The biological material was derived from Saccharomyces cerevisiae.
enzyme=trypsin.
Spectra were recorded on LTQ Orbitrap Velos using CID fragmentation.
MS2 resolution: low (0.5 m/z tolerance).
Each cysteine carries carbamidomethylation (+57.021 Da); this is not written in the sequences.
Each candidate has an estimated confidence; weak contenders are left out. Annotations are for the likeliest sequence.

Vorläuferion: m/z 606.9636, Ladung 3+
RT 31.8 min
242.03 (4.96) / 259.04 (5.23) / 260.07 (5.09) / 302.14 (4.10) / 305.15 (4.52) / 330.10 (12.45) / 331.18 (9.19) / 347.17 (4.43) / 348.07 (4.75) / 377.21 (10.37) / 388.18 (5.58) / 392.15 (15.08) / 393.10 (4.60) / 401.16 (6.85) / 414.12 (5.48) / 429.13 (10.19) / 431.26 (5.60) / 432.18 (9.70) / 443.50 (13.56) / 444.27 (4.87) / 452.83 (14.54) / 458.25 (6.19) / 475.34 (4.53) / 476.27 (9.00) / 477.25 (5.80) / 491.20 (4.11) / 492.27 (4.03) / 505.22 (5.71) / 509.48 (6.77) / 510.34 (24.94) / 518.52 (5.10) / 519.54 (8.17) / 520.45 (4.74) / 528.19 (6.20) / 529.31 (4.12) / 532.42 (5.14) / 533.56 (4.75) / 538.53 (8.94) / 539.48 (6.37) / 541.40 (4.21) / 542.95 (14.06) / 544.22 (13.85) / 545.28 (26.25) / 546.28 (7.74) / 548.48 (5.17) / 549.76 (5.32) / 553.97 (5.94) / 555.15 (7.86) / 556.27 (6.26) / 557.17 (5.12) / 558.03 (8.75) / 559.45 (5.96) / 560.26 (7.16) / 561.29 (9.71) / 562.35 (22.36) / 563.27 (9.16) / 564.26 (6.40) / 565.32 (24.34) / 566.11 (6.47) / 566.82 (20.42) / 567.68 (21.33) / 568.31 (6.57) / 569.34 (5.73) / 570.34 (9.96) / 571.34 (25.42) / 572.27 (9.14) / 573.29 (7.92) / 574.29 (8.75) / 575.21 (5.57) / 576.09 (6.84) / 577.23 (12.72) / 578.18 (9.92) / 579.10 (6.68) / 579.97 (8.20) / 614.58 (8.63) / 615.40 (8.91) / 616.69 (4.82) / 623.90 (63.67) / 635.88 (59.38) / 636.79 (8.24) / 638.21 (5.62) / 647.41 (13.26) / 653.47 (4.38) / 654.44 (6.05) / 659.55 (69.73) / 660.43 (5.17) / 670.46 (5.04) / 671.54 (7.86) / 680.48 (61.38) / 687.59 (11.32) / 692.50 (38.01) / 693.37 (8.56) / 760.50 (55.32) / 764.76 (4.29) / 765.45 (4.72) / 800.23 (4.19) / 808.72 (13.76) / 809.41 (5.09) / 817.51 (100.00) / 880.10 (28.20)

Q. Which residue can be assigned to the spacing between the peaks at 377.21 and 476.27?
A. A gap of 99.06 fits valine (V), residue mass 99.07.

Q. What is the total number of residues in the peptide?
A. The peptide has 16 residues.

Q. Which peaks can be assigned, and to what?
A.
* 377.21 = y3+ +TTR
* 476.27 = y4+ +V
* 647.41 = y6+ +GN
* 452.83 = y8++ +EK
* 510.34 = y9++ +D
* 566.82 = y10++ +L
* 623.90 = y11++ +N
* 680.48 = y12++ +I
* 760.50 = y13++ +C
* 817.51 = y14++ +N
* 545.28 = a5+ or y14+++

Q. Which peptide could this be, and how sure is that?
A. ANNCINLDEKGNVTTR - 99%

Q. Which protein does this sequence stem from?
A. Inositol-3-phosphate synthase (INO1, P11986), residues 199 to 214.

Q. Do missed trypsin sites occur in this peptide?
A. The number of missed sites is 1: after K10.